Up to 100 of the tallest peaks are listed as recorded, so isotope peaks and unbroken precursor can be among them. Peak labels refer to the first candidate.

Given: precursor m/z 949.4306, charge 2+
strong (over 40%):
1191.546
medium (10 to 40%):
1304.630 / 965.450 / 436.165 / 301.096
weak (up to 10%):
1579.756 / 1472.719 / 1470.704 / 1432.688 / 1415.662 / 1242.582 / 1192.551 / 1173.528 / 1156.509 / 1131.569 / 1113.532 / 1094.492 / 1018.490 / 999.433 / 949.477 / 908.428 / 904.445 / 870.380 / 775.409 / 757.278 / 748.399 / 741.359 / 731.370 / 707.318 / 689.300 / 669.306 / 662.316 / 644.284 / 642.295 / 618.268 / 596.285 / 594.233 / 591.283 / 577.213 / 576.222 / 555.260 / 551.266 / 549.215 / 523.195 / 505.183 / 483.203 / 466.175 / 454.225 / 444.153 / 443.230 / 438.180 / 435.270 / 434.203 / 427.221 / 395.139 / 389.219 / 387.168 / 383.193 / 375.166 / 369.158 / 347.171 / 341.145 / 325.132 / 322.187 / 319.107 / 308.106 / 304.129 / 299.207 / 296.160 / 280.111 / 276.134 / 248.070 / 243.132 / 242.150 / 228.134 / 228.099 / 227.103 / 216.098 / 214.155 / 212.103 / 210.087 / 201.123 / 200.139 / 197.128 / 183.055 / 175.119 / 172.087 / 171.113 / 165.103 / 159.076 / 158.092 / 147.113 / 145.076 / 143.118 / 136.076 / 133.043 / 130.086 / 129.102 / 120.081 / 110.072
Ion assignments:
  175.119 y1
  322.187 y2
  435.270 y3
  748.399 y6
  908.428 y7
  965.450 y8
  1094.492 y9
  1191.546 y10
  1304.630 y11
  1432.688 y12
  1579.756 y13
  159.076 b2
  319.107 b3
  466.175 b4
  594.233 b5
  707.318 b6
  158.092 y1-NH3
  731.370 y6-NH3
  1173.528 y10-H2O
  1415.662 y12-NH3
  301.096 b3-H2O
  576.222 b5-H2O
  577.213 b5-NH3
  438.180 a4
  214.155 int QI-CO
  227.103 int PE
  242.150 int QI
  243.132 int EI
  248.070 int SC[Carbamidomethyl]
  276.134 int FQ
  280.111 int C[Carbamidomethyl]F-CO
  308.106 int C[Carbamidomethyl]F
  389.219 int FQI
  395.139 int SC[Carbamidomethyl]F
  427.221 int PSEI
  436.165 int C[Carbamidomethyl]FQ
  444.153 int PEGC[Carbamidomethyl]
  523.195 int SC[Carbamidomethyl]FQ
  120.081 imm F
  133.043 imm C(cam)
  1192.551 y10 M+1
Assignment: ASC[Carbamidomethyl]FQIPEGC[Carbamidomethyl]PSEIFR [0.99]
Modifications: carbamidomethylation on C3 and carbamidomethylation on C10
Formula: C82H124N22O26S2
Calculated monoisotopic mass: 1896.8499 Da
Precursor error: -1.7 ppm
Share of listed intensity explained: 69%
Backbone bonds with an ion: 12 of 15

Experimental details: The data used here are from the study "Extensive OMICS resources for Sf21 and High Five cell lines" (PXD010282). The study covers Spodoptera frugiperda and Trichoplusia ni. Recorded for this sample: strain: Sf21; material: cells; extract: tryptic peptides, high pH reversed-phase prefractionated; method: MaxQuant Andromeda peak list, HCD FTMS. Proteins were subjected to digestion with trypsin. Fragment m/z values are singly charged equivalents where a charge could be assigned, and as recorded otherwise.